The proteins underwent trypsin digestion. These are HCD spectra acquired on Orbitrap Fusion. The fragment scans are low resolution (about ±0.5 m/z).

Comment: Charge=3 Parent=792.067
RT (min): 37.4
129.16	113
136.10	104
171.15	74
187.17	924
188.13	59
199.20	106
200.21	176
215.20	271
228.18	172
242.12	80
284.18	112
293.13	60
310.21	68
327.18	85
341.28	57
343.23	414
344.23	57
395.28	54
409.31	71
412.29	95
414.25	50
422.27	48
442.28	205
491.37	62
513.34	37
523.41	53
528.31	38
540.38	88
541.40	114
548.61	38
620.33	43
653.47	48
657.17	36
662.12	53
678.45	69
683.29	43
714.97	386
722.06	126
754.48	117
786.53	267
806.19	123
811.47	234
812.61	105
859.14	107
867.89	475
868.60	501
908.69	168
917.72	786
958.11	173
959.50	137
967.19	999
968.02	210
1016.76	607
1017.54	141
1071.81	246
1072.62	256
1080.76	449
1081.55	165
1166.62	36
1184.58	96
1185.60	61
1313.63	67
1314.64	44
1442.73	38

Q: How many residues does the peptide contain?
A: 20 amino acid residues.

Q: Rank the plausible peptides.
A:
1. TLQVVVYEEEEEDGTLKQHK - firm, 99%

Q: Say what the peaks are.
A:
m/z 967.19: y16^2+
m/z 187.17: a2
m/z 917.72: y15^2+
m/z 1016.76: y17^2+
m/z 867.89: y14^2+
m/z 1080.76: y18^2+
m/z 343.23: b3
m/z 714.97: y18-H2O^3+
m/z 215.20: b2
m/z 1071.81: y18-H2O^2+
m/z 811.47: y7
m/z 442.28: b4
m/z 958.11: y16-H2O^2+
m/z 722.06: y12^2+
m/z 754.48: y6
m/z 541.40: b5
m/z 129.16: y1-H2O
m/z 284.18: y2
m/z 859.14: y14-H2O^2+
m/z 812.61: y7 isotope
m/z 136.10: imm Y
m/z 1184.58: y10
m/z 412.29: y3
m/z 540.38: y4
m/z 327.18: y5^2+
m/z 1313.63: y11
m/z 1185.60: y10 isotope
m/z 395.28: y3-NH3
m/z 414.25: a4
m/z 653.47: y5
m/z 1314.64: y11 isotope
m/z 1442.73: y12
m/z 528.31: y9^2+
m/z 513.34: a5
m/z 657.17: y11^2+
m/z 1166.62: y10-H2O

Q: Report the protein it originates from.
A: Sickle tail protein (Skt, A2AQ25), residues 1601 to 1620; it is shared, with other genes numbering 1.

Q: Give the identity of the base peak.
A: m/z 967.19 is y16^2+: the last 16 residues (VVYEEEEEDGTLKQHK), charge 2+.

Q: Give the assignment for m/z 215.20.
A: The peak at m/z 215.20 belongs to b2, i.e. the first 2 residues (TL), charge 1+.

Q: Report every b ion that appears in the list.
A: b2, b3, b4 and b5.